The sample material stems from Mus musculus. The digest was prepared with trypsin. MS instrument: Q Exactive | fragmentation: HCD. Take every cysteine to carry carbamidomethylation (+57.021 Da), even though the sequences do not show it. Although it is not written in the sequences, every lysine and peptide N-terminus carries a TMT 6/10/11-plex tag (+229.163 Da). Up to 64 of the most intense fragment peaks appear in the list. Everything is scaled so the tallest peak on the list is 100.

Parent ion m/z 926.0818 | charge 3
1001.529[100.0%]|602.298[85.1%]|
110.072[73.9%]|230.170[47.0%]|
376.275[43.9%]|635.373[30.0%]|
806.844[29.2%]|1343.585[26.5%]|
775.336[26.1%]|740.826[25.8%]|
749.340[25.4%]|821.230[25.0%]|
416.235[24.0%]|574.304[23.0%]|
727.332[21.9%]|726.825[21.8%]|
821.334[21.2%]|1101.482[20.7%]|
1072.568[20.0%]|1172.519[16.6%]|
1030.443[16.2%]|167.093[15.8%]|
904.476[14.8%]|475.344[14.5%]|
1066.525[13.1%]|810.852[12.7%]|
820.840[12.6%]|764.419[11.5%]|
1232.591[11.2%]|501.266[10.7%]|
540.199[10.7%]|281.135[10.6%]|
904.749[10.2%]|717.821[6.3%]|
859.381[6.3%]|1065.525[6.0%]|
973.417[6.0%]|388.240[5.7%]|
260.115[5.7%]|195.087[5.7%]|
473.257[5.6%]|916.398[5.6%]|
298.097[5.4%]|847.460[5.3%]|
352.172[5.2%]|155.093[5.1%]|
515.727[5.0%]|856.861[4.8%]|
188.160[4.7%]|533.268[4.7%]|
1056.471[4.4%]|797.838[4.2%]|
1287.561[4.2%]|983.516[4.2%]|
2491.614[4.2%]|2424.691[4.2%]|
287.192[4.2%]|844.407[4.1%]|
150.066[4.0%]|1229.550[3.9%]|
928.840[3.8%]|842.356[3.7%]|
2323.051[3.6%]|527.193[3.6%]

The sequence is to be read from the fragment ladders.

Precursor m/z 926.0818, charge 3+, neutral mass 2775.224 Da.

Reading from the C-terminal end, the y series starts at water plus a proton (19.018):
y1 376.275: +357.257 = K(+229.16)
y2 475.344: +99.069 = V
y3 635.373: +160.029 = C(+57.02)
y4 764.419: +129.046 = E
y ion 1065.525: +301.106 = a gap consistent with D + W
MH+ exceeds the last y ion by 1710.71, corresponding to a stretch that the mass alone does not identify

b ladder from the N-terminus, baseline proton = 1.007:
b1 287.192: +286.185 = G with the terminal +229.16
b2 416.235: +129.043 = E
b3 473.257: +57.022 = G
b4 602.298: +129.041 = E
b6 859.381: +257.083 = a gap consistent with C(+57.02) + P, or E + Q
b7 916.398: +57.017 = G
b8 973.417: +57.019 = G
b9 1030.443: +57.026 = G
b10 1101.482: +71.039 = A
b11 1172.519: +71.037 = A
b12 1229.550: +57.031 = G
b ion 1343.585: +114.035 = perhaps N, or G + G

Given the precursor mass, the b ion at 1343.585 and the y ion at 1065.525 break bonds that are 368.13 apart: a stretch that the mass alone does not identify

Putting the steps together: GEGE(257.083 Da)GGGAAG(114.035 Da)(368.13 Da)(301.106 Da)ECVK. This is not a full sequence.

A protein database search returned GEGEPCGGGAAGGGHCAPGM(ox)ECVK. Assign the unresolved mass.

- PC(cam): calculated 257.083, observed 257.083
- GG: calculated 114.043, observed 114.035
- HC(cam)A: calculated 368.127, observed 368.13
- PGM(ox): calculated 301.110, observed 301.106
Peptide mass: 2775.224 Da (calculated).

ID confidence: confident, 99%
Peak assignments: y(7)-CH4SO at 1001.529, b(4) at 602.298, Imm-H at 110.072, cleaved tag at 230.170, y(1) at 376.275, y(3) at 635.373, b(14) at 1343.585, b(15)++ at 740.826, b(2) at 416.235, a(4) at 574.304, b(10) at 1101.482, y(8)-CH4SO at 1072.568, b(11) at 1172.519, b(9) at 1030.443, internal GH-CO at 167.093, y(6)-CH4SO at 904.476, y(2) at 475.344, b(16)++ at 820.840, y(4) at 764.419, y(9)-CH4SO at 1232.591, y(7)-CH4SO++ at 501.266, precursor-CH4SO+++ at 904.749, b(6) at 859.381, y(7) at 1065.525, b(8) at 973.417, a(2) at 388.240, internal GH at 195.087, b(3) at 473.257, b(7) at 916.398, internal HC at 298.097, y(7)++ at 533.268, b(1) at 287.192, b(12) at 1229.550